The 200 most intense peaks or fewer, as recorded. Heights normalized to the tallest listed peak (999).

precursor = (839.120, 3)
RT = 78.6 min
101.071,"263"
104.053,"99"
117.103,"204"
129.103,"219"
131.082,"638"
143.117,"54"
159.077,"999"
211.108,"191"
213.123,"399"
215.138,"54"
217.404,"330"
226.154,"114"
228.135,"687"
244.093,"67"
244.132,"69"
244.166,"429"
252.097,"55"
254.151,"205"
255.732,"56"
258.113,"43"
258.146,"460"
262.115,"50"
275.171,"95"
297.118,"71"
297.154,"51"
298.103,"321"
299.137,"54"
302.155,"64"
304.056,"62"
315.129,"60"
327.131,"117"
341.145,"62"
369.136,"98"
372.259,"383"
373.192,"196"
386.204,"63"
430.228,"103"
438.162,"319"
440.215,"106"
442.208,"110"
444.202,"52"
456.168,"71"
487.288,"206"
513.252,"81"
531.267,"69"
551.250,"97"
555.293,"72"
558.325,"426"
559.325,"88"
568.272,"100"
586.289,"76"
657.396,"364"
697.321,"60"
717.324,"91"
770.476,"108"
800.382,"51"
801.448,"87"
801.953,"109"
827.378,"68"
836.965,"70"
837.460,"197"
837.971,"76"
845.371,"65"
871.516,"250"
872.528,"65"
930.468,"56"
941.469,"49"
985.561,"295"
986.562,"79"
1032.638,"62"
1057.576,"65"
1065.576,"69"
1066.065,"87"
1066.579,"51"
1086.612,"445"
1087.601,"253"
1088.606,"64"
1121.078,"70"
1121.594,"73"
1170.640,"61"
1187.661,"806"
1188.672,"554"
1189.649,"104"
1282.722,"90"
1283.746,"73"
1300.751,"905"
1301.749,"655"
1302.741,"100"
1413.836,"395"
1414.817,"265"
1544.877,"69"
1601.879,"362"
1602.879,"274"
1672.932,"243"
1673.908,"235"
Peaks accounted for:
ion	m/z
immonium Q	101.071
immonium M	104.053
y1-H2O	129.103
a2	131.082
b2	159.077
internal LT	215.138
y2-H2O	226.154
internal VQ	228.135
internal QN[Deamidated]	244.093
y2	244.166
b3	258.146
internal GMI	302.155
internal QN[Deamidated]A	315.129
y3	372.259
internal IAGM	373.192
b4	386.204
internal LTTN	430.228
y4	487.288
y5	558.325
y5 isotope	559.325
y6	657.396
y7	770.476
y15^2	801.448
y15^2 isotope	801.953
y16^2	836.965
y8	871.516
y9	985.561
y9 isotope	986.562
y21^2	1065.576
y10	1086.612
y22-NH3^2	1121.078
y11-NH3	1170.640
y11	1187.661
y11 isotope	1188.672
y12-H2O	1282.722
y12	1300.751
y12 isotope	1301.749
y12 2nd isotope	1302.741
y13	1413.836
y14	1544.877
y15	1601.879
y15 isotope	1602.879
y16	1672.932
Assignment: SAVQN[Deamidated]AASIAGMILTTNTLVADKPK [90%]
Modified residues: deamidation on N5
Elemental formula: C108H187N29O37S
Backbone bonds with an ion: 18 of 24
Precursor neutral mass: 2514.338 Da

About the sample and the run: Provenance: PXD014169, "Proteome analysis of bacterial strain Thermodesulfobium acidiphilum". The sample is from Thermodesulfobium acidiphilum. Conditions of this sample: run type: fraction series; strain: 3127-1; material: cells; extract: tryptic peptides, SCX fractionated. The protein sample was treated with trypsin for digestion. Instrument: Q Exactive; fragmentation: HCD.